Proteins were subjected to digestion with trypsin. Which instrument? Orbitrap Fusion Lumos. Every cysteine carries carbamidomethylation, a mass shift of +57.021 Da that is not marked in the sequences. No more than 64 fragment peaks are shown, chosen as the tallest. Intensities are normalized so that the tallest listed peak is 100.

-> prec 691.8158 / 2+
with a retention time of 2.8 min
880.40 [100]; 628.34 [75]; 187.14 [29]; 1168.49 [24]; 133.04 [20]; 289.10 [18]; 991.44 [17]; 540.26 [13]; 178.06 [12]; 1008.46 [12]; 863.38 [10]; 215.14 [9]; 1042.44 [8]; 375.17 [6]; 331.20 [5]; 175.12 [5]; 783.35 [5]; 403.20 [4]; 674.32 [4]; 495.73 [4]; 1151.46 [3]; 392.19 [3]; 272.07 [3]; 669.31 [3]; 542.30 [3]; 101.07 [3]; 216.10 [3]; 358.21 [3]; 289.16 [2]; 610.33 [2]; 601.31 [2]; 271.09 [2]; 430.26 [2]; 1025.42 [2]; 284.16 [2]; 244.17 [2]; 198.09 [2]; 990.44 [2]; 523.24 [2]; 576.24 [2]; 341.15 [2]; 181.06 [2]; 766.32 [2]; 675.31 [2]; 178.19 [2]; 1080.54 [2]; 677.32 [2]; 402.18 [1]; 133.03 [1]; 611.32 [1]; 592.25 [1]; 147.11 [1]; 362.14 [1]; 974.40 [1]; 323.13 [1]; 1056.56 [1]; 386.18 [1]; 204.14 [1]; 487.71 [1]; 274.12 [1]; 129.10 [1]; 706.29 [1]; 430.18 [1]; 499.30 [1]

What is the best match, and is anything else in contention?
TLCQPNEHNNR [99%]

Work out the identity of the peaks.
880.40 [y7+]; 187.14 [a2+]; 1168.49 [y9+]; 133.04 [imm C(cam)]; 289.10 [int CQ]; 991.44 [y8-NH3+]; 540.26 [y4+]; 1008.46 [y8+]; 863.38 [y7-NH3+]; 215.14 [b2+]; 375.17 [b3+]; 175.12 [y1+]; 783.35 [y6+]; 403.20 [y3+]; 495.73 [y8-H2O++]; 1151.46 [y9-NH3+]; 669.31 [y5+]; 101.07 [imm Q]; 289.16 [y2+]; 990.44 [y8-H2O+]; 523.24 [y4-NH3+]; 341.15 [int PNE]; 766.32 [y6-NH3+]; 402.18 [int LCQ]; 592.25 [int PNEHN]; 323.13 [int PNE-H2O]; 386.18 [y3-NH3+]; 274.12 [int LC]

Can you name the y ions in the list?
y1, y2, y3, y4, y5, y6, y7, y8 and y9.

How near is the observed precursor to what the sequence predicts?
Calculated m/z 691.8151 implies an error of +1.0 ppm.

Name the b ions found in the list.
b2 and b3.